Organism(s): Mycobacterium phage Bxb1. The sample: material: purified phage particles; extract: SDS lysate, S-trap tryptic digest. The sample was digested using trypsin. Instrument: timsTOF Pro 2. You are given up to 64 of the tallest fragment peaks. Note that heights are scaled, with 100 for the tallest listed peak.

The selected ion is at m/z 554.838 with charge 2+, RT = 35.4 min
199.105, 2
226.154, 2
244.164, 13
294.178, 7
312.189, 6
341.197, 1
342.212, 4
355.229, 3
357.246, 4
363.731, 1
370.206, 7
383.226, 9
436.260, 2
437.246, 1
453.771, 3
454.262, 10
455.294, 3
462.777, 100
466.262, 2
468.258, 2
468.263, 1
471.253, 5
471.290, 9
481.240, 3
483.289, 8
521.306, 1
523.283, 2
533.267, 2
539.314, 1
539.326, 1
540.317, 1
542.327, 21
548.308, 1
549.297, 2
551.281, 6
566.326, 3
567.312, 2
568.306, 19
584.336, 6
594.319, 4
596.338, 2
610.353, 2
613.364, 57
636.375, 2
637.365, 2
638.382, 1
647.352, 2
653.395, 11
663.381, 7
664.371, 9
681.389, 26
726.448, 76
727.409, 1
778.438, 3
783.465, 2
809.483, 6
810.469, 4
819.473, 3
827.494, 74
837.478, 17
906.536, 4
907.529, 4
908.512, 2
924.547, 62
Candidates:
  AIPTLAANLPK, 0.99
Formula: C51H89N13O14; Matched intensity: 76%; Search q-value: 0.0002; Taxon: Mycobacterium phage; Precursor neutral mass: 1107.661 Da
What each peak is: y2 (244.164), y3 (357.246), y4 (471.290), y5 (542.327), y6 (613.364), y7 (726.448), y7²⁺ (363.731), y8 (827.494), y9 (924.547), y9²⁺ (462.777), b4 (383.226), b7 (638.382), y2-H2O (226.154), y4-NH3 (454.262), y6-NH3 (596.338), y8-H2O (809.483), y8-NH3 (810.469), y9-H2O (906.536), y9-H2O²⁺ (453.771), a4 (355.229), int. PT (199.105), int. IPT-H2O (294.178), int. IPT (312.189), int. LAAN (370.206), int. PTLAAN (568.306)